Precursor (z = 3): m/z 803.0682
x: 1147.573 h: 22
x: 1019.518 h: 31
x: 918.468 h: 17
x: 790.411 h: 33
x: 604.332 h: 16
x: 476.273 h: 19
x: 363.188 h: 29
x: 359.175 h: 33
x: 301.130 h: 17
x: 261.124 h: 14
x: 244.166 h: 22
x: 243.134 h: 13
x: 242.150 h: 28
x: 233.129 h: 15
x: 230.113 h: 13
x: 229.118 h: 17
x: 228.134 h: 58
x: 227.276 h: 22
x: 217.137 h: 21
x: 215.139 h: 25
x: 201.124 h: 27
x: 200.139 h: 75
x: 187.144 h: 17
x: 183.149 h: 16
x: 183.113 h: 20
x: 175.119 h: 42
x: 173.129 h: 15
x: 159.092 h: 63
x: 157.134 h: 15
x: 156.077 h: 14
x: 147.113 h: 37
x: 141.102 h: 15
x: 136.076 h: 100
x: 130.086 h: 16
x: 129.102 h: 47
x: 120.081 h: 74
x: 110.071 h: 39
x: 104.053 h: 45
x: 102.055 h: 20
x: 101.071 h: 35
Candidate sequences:
  NLMWNIDPYLQTQWQLSEK - 99%
Modifications: none | Formula: C110H163N27O32S | Calculated monoisotopic mass: 2406.1678 Da | Cleavages seen: 10 of 18 | Observed mass: 2406.183 Da
Fragment matches:
x: 1147.573 h: 22 ion: y9
x: 1019.518 h: 31 ion: y8
x: 918.468 h: 17 ion: y7
x: 790.411 h: 33 ion: y6
x: 604.332 h: 16 ion: y5
x: 476.273 h: 19 ion: y4
x: 363.188 h: 29 ion: y3
x: 359.175 h: 33 ion: b3
x: 301.130 h: 17 ion: internal WN
x: 261.124 h: 14 ion: internal PY
x: 244.166 h: 22 ion: n/a
x: 243.134 h: 13 ion: n/a
x: 242.150 h: 28 ion: internal LQ
x: 233.129 h: 15 ion: internal PY-CO
x: 230.113 h: 13 ion: internal QT
x: 229.118 h: 17 ion: internal ID
x: 228.134 h: 58 ion: b2
x: 227.276 h: 22 ion: n/a
x: 217.137 h: 21 ion: n/a
x: 215.139 h: 25 ion: n/a
x: 201.124 h: 27 ion: internal LS
x: 200.139 h: 75 ion: a2
x: 187.144 h: 17 ion: n/a
x: 183.149 h: 16 ion: n/a
x: 183.113 h: 20 ion: internal LS-H2O
x: 175.119 h: 42 ion: n/a
x: 173.129 h: 15 ion: internal LS-CO
x: 159.092 h: 63 ion: imm W
x: 157.134 h: 15 ion: n/a
x: 156.077 h: 14 ion: n/a
x: 147.113 h: 37 ion: y1
x: 141.102 h: 15 ion: n/a
x: 136.076 h: 100 ion: imm Y
x: 130.086 h: 16 ion: y1-NH3
x: 129.102 h: 47 ion: y1-H2O
x: 120.081 h: 74 ion: n/a
x: 110.071 h: 39 ion: n/a
x: 104.053 h: 45 ion: imm M
x: 102.055 h: 20 ion: imm E
x: 101.071 h: 35 ion: imm Q

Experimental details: Digested with trypsin. Fragmentation mode: HCD.